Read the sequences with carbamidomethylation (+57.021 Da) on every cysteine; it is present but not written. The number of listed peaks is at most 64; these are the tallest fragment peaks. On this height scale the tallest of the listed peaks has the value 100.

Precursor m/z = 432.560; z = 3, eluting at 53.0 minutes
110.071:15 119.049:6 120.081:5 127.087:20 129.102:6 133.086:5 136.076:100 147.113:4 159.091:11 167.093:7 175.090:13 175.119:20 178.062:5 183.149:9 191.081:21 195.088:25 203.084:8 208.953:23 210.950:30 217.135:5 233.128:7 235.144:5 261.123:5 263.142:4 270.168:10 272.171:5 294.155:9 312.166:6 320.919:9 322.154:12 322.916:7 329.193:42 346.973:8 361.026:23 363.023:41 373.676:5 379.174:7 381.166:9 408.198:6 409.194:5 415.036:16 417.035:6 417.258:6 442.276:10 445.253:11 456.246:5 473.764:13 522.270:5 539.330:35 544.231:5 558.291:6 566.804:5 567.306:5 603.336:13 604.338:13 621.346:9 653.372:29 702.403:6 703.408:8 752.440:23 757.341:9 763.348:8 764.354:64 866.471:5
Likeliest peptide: YWGHVNPIGPR (99%)
Chemical formula: C61H86N18O14; Calculated mass: 1294.6571 Da; Matched intensity: 50%; Cleavages seen: 10 of 10; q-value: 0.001; Protein match: UDP-glucuronate decarboxylase (A0A0F7SHV6); Organism: Phaffia rhodozyma
Marked peaks:
110.071 15 imm(H)
119.049 6 none
120.081 5 none
127.087 20 none
129.102 6 none
133.086 5 none
136.076 100 imm(Y)
147.113 4 none
159.091 11 imm(W)
167.093 7 int GH-CO
175.090 13 none
175.119 20 y1
178.062 5 none
183.149 9 none
191.081 21 none
195.088 25 int GH
203.084 8 none
208.953 23 none
210.950 30 none
217.135 5 none
233.128 7 none
235.144 5 none
261.123 5 none
263.142 4 none
270.168 10 y5++
272.171 5 y2
294.155 9 int GHV
312.166 6 y3-NH3
320.919 9 none
322.154 12 b5++
322.916 7 none
329.193 42 y3
346.973 8 none
361.026 23 none
363.023 41 none
373.676 5 none
379.174 7 b6++
381.166 9 int WGH
408.198 6 int GHVN
409.194 5 none
415.036 16 none
417.035 6 none
417.258 6 none
442.276 10 y4
445.253 11 y8++
456.246 5 none
473.764 13 y9++
522.270 5 none
539.330 35 y5
544.231 5 b4
558.291 6 y10-NH3++
566.804 5 y10++
567.306 5 y10++ 13C
603.336 13 none
604.338 13 none
621.346 9 none
653.372 29 y6
702.403 6 none
703.408 8 none
752.440 23 y7
757.341 9 b6
763.348 8 none
764.354 64 none
866.471 5 none

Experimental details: Sampled organism(s): Phaffia rhodozyma. Cleaved with trypsin. Spectra were recorded on Q Exactive HF-X using HCD fragmentation.